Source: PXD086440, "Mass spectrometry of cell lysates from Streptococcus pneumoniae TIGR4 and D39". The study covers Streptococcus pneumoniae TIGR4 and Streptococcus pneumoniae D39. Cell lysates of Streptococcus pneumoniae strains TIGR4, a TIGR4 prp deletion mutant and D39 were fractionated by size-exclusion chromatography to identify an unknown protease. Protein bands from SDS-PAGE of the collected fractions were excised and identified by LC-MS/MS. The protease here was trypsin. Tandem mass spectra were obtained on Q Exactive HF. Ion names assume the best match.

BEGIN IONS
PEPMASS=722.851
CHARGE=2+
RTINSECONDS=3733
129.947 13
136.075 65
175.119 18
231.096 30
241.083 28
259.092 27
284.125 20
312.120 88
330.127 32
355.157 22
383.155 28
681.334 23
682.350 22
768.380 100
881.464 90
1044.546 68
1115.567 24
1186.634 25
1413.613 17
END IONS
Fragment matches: imm. Y 136.075, y1 175.119, a2 231.096, b2-H2O 241.083, b2 259.092, b3-H2O 312.120, b3 330.127, b4-H2O 383.155, y6 768.380, y7 881.464, y8 1044.546, y9 1115.567, y10 1186.634
Call: EEAAYLSYETIR
Estimated probability: 99%
Mods: none
Theoretical neutral mass: 1443.6882 Da
Matched intensity: 84%
Backbone bonds with an ion: 6 of 11
Protein: Probable tRNA sulfurtransferase (thiI, Q04L36)
Protein's organism: Streptococcus pneumoniae